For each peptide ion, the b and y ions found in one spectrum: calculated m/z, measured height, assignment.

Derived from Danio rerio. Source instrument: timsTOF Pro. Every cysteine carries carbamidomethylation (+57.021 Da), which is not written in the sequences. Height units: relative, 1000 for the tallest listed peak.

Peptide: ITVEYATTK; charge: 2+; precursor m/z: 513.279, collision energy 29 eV
#1 [215.139,380] <b2>
#2 [248.160,240] <y2>
#3 [349.208,795] <y3>
#4 [420.245,298] <y4>
#5 [443.250,129] <b4>
#6 [583.309,562] <y5>
#7 [712.351,620] <y6>
#8 [811.420,1000] <y7>
#9 [879.446,53] <b8>
#10 [912.467,930] <y8>

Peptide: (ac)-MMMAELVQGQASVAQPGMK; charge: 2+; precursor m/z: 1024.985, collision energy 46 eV
#1 [305.099,424] <b2>
#2 [432.228,729] <y4>
#3 [436.139,441] <b3>
#4 [507.176,568] <b4>
#5 [560.286,373] <y5>
#6 [631.323,534] <y6>
#7 [636.219,1000] <b5>
#8 [730.392,381] <y7>
#9 [749.303,542] <b6>
#10 [817.424,153] <y8>
#11 [848.371,322] <b7>
#12 [888.461,76] <y9>
#13 [976.430,246] <b8>
#14 [1016.519,153] <y10>
#15 [1073.541,85] <y11>
#16 [1201.599,161] <y12>
#17 [1232.547,85] <b11>
#18 [1300.668,220] <y13>

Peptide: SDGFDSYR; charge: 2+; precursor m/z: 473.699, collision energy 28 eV
#1 [260.088,117] <b3>
#2 [338.182,117] <y2>
#3 [407.156,156] <b4>
#4 [425.214,1000] <y3>
#5 [522.183,78] <b5>
#6 [540.241,733] <y4>
#7 [687.310,161] <y5>
#8 [744.331,679] <y6>
#9 [859.358,20] <y7>